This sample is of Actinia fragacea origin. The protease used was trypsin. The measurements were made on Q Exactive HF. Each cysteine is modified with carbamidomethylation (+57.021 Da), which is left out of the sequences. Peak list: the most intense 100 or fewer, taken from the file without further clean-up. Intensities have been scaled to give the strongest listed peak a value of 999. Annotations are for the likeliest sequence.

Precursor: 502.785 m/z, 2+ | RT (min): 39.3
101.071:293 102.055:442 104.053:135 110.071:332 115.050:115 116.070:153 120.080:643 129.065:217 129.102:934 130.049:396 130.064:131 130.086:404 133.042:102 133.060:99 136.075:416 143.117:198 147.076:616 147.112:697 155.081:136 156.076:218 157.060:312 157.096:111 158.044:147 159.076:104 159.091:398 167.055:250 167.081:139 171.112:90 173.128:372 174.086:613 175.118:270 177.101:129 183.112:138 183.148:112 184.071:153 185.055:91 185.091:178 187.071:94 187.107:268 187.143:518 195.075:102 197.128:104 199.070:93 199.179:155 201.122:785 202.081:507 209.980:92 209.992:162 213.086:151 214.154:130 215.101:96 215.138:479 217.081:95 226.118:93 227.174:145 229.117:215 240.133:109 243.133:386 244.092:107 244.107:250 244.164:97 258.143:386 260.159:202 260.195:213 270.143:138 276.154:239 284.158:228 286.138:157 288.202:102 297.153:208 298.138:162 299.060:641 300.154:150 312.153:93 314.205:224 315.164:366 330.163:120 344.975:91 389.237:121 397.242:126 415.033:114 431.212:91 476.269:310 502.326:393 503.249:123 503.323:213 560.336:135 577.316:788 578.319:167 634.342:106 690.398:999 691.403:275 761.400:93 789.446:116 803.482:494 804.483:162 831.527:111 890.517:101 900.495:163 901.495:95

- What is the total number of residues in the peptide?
  A total of 9 residues.

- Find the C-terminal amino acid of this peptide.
  K (lysine).

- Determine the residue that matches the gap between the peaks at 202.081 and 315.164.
  Observed difference: 113.083. Matching residue: leucine or isoleucine (L/I). Residue mass: 113.084.

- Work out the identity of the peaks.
  y1 at 147.112 | y2 at 276.154 | y3 at 389.237 | y4 at 476.269 | y5 at 577.316 | y6 at 690.398 | y7 at 803.482 | y8 at 890.517 | b2 at 202.081 | b3 at 315.164 | y1-H2O at 129.102 | y1-NH3 at 130.086 | y2-H2O at 258.143 | b2-H2O at 184.071 | b2-NH3 at 185.055 | b3-H2O at 297.153 | b3-NH3 at 298.138 | a2 at 174.086 | internal SLE-H2O at 312.153 | internal SLL at 314.205 | internal SLE at 330.163 | internal TSLE at 431.212 | imm E at 102.055 | y5 isotope at 578.319 | y6 isotope at 691.403 | y7 isotope at 804.483

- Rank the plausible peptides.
  NSLLTSLEK - 99%